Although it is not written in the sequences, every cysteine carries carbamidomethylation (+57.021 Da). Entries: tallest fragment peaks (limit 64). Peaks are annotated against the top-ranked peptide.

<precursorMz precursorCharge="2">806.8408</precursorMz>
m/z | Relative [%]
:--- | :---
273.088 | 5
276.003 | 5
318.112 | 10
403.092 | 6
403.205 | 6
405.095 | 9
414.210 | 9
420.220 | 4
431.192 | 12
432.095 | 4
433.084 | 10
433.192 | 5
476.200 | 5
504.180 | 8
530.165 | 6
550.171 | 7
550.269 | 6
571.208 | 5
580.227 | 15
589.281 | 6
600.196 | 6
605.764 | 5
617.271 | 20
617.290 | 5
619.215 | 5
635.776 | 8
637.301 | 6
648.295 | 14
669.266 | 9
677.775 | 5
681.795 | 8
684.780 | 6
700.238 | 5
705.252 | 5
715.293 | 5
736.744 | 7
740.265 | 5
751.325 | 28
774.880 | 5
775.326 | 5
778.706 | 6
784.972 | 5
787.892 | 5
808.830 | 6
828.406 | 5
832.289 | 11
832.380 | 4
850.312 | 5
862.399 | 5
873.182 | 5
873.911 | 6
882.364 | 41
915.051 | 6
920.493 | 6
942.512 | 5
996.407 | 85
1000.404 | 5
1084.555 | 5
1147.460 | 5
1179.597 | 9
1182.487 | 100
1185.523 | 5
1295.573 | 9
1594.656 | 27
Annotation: 1182.487 is y9 | 996.407 is y8 | 882.364 is y7 | 751.325 is y6 | 617.271 is b5 | 648.295 is y10^2+ | 431.192 is b4 | 318.112 is b3 | 414.210 is int(LWN) | 1295.573 is y10 | 589.281 is a5 | 420.220 is y3
Best hit: GEMLWNMDSESWK - 99%
Monoisotopic mass: 1611.6698 Da
Cleavages seen: 6 of 12
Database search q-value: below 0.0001
Order not shown by the fragments: G1-M3, D8-E10, S11-K13

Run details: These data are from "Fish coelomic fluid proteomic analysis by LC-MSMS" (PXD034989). Cleavage enzyme: trypsin. The measurements were made on timsTOF Pro.